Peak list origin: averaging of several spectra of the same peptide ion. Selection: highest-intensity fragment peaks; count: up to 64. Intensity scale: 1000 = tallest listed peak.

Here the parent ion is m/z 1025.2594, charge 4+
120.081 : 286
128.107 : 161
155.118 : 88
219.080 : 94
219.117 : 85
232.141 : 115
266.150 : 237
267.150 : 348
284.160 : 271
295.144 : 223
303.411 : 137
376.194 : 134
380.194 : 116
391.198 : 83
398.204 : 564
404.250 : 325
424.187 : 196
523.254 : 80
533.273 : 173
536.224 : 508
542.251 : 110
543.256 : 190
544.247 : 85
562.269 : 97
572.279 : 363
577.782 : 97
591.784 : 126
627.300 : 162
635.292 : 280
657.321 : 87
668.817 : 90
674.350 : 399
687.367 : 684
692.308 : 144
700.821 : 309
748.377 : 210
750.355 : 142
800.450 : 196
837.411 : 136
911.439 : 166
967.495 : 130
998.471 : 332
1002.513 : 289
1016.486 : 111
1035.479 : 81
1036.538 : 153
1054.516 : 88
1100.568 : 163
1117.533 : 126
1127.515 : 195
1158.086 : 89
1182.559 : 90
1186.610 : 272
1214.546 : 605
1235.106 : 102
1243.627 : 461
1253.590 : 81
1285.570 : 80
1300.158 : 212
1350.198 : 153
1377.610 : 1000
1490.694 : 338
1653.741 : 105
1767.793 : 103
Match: FFEVM[Oxidation]KGNNVAM[Oxidation]VINGDQGTISRIDVLDSDIPADTGVK
Probability: 90%
Chemical formula: C176H285N47O61S2 | Monoisotopic mass: 4097.0085 Da | Share of listed intensity explained: 40% | Order taken from the database: M5-N9, G19-L27, S29-D30, P32-D34, T35-K38
Assigned peaks: 120.08 -> imm F; 219.08 -> int AM[Oxidation]; 267.15 -> a2; 295.14 -> b2; 404.25 -> y4; 424.19 -> b3; 523.25 -> b4; 542.25 -> b9²⁺; 591.78 -> b10²⁺; 627.30 -> b11²⁺; 687.37 -> y7; 692.31 -> b12-NH3²⁺; 700.82 -> b12²⁺; 750.36 -> b13²⁺; 800.45 -> y8; 1002.51 -> y10; 1036.54 -> y20²⁺; 1100.57 -> y21²⁺; 1117.53 -> y11; 1158.09 -> y22²⁺; 1182.56 -> b10; 1186.61 -> y23²⁺; 1235.11 -> y24-NH3²⁺; 1243.63 -> y24²⁺; 1253.59 -> b11; 1300.16 -> y25²⁺

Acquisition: The sample under study is from Escherichia coli. Peptides were fragmented with HCD.